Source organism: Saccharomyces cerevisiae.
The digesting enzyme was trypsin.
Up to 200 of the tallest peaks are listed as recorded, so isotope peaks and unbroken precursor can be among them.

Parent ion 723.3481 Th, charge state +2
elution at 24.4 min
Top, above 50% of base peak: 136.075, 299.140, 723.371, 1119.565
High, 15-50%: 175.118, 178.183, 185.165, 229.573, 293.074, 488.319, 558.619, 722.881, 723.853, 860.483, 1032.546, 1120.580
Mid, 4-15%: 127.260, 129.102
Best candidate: YYSGDEKDSLIR - probable
Mods: none
Elemental formula: C63H96N16O23
Cleavages seen: 4 of 11
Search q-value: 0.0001
Organism: Saccharomyces cerevisiae
Peak assignments: 136.08 -> Y immonium, 175.12 -> y1, 299.14 -> a2, 488.32 -> y4, 860.48 -> y7, 1119.57 -> y10